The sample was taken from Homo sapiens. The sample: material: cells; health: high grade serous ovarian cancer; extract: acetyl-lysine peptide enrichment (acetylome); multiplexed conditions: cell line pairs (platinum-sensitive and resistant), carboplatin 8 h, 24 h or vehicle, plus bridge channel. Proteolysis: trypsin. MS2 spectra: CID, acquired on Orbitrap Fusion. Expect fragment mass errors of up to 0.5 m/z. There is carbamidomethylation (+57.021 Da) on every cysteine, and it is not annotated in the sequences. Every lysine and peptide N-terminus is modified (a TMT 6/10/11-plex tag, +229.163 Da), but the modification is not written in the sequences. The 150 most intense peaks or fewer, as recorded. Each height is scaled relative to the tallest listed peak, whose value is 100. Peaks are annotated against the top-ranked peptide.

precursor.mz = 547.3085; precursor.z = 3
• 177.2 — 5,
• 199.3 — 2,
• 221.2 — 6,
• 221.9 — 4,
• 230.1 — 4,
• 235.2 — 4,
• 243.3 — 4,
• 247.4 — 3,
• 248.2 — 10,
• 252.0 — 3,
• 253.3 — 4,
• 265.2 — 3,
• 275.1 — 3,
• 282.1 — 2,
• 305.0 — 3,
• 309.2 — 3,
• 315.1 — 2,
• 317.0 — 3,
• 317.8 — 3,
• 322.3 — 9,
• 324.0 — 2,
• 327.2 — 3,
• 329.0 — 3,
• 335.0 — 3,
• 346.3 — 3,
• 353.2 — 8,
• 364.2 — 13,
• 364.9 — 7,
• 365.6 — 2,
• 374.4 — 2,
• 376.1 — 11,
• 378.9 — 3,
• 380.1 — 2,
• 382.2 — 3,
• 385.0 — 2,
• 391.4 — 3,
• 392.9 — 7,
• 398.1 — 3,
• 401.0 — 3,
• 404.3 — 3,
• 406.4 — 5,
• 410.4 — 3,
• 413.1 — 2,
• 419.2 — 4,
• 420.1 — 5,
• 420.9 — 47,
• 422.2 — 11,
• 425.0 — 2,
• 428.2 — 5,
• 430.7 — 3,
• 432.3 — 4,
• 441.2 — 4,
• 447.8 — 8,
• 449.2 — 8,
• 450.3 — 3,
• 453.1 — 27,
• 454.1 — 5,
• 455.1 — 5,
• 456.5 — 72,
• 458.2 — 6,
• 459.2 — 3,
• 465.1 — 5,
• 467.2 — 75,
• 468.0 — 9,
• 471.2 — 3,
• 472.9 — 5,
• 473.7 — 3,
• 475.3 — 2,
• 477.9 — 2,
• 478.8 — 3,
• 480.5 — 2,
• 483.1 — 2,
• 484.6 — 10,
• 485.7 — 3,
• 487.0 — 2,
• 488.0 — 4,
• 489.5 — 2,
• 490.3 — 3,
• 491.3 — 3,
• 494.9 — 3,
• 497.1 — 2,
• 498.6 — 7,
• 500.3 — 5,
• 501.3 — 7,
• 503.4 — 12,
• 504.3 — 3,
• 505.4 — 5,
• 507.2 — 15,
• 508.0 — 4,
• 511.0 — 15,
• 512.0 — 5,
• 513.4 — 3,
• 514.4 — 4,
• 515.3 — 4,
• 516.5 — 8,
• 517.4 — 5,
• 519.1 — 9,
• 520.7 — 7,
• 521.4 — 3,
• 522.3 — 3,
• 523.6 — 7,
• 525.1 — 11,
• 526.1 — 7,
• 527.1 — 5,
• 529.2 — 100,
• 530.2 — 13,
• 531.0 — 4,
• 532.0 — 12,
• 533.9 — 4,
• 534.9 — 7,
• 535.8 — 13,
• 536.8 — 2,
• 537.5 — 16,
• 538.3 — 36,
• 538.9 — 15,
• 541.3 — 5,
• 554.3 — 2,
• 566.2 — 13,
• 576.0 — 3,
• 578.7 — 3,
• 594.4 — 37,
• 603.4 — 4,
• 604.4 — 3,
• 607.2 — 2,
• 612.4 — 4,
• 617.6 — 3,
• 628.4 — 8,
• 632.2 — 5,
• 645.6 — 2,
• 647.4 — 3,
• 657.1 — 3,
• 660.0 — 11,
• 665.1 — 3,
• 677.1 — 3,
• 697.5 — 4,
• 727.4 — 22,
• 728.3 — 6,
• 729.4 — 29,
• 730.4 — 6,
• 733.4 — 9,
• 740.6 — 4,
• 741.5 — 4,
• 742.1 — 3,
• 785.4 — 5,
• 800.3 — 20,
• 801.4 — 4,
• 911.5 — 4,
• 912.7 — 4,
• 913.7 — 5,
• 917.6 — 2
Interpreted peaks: 364.2 = b5(2+), 420.9 = b6(2+), 453.1 = y3, 454.1 = y3 isotope, 456.5 = b7(2+), 507.2 = y8(2+), 538.3 = b8(2+), 566.2 = y4, 594.4 = b9(2+), 628.4 = b4, 660.0 = b10(2+), 727.4 = b5, 728.3 = b5 isotope, 729.4 = y5, 730.4 = y5 isotope, 733.4 = b11(2+), 800.3 = y6, 801.4 = y6 isotope
Peptide candidates:
1. SPTLVIAYLMM(ox)R | 85%
2. SPTLVIAYLM(ox)MR | 5%
Same sequence; the site is what is uncertain.
Mods: oxidation on M11
Elemental formula: C71[13C]4H127N16[15N]O19S2
Theoretical neutral mass: 1638.9040 Da
Mass error: -0.2 ppm
Intensity explained: 32%
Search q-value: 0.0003
Organism: Homo sapiens
Observed mass: 1638.904 Da